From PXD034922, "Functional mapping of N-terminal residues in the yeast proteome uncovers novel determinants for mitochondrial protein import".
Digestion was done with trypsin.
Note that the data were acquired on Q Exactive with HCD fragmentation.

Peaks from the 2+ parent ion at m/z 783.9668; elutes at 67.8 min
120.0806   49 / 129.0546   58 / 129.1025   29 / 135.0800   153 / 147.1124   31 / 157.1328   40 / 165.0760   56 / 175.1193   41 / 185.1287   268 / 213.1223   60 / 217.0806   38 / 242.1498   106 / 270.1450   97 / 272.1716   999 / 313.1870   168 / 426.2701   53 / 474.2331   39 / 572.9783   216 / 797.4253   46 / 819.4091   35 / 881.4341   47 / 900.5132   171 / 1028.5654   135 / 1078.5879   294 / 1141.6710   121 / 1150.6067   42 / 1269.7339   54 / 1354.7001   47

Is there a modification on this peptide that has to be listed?
No modification to report.

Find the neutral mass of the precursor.
Computed: 1565.919 Da. Method: (m/z − 1.00728) × 2.

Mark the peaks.
- a2, 157.1328
- y1, 175.1193
- b2, 185.1287
- internal-LQ, 242.1498
- y2, 272.1716
- internal-ALQ, 313.1870
- b5, 426.2701
- y8, 900.5132
- y9, 1028.5654
- y10, 1141.6710
- y12, 1269.7339

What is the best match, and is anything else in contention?
LAIGALQSSLLIDPR [0.99]